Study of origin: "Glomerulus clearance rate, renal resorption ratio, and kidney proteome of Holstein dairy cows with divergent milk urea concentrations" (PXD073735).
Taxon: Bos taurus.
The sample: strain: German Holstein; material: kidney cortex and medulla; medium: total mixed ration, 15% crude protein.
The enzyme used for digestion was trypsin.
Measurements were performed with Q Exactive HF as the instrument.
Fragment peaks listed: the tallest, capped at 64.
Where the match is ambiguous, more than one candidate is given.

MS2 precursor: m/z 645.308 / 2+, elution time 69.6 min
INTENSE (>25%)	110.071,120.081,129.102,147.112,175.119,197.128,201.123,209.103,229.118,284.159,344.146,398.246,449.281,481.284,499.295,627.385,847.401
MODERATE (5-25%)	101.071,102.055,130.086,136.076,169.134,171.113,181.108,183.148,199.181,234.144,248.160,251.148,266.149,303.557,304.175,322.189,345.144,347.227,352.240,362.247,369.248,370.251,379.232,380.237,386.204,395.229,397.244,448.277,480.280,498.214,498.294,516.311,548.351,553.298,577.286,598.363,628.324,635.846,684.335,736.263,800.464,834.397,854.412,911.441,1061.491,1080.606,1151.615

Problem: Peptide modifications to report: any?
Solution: Negative.

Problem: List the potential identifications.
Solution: DIDVYMGTFTK, 99%

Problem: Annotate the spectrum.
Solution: 120.081 = imm. F; 129.102 = y1-H2O; 130.086 = y1-NH3; 136.076 = imm. Y; 147.112 = y1; 201.123 = a2; 229.118 = b2; 248.160 = y2; 344.146 = b3; 395.229 = y3; 553.298 = y5; 684.335 = y6; 847.401 = y7; 1061.491 = y9

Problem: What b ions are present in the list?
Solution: b2 and b3.

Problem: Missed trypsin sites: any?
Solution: None were missed.

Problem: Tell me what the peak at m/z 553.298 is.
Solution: That peak, m/z 553.298, is y5: the last 5 residues (GTFTK), charge 1+.